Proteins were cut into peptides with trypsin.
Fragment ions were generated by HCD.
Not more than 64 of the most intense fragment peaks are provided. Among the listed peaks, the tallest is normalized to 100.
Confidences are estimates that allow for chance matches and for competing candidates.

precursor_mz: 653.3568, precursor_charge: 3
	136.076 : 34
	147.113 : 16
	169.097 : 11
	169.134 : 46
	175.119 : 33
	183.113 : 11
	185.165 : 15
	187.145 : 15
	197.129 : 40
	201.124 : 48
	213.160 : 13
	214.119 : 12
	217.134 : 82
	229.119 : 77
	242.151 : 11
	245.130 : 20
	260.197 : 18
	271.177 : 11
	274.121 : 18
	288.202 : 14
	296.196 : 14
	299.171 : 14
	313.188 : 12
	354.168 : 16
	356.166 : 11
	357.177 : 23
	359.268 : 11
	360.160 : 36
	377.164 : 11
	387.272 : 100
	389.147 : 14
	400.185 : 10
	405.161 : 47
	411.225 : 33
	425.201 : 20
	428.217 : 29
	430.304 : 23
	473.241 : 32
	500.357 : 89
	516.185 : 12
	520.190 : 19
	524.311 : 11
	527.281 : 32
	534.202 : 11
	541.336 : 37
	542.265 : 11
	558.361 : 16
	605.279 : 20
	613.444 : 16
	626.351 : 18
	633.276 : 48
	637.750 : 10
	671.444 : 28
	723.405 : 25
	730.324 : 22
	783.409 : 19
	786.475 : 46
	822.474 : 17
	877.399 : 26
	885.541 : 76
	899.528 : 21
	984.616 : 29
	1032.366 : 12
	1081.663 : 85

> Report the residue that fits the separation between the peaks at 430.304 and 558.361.
The residue matching the gap of 128.057 is glutamine (Q), residue mass 128.059.

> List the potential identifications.
  VEMLC(cam)PFPVVDLQAVLK, probability 0.99

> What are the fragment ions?
147.11,y1
201.12,a2
229.12,b2
260.20,y2
296.20,internal-PVV
299.17,internal-QAV
313.19,internal-LQA
357.18,internal-DLQ
359.27,y3
360.16,b3
405.16,internal-MLC(cam)
411.23,internal-PVVD
428.22,internal-DLQA
430.30,y4
473.24,b4
524.31,internal-PVVDL
541.34,y10++
558.36,y5
605.28,a5
633.28,b5
671.44,y6
730.32,b6
786.48,y7
877.40,b7
885.54,y8
984.62,y9
1081.66,y10

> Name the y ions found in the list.
y1, y2, y3, y4, y5, y6, y7, y8, y9 and y10.

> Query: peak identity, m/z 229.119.
m/z 229.119 is assigned as b2, that is, the first 2 residues (VE), charge 1+.

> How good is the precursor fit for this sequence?
The deviation from the calculated m/z of 653.3545 is +3.5 ppm.

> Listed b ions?
b2, b3, b4, b5, b6 and b7.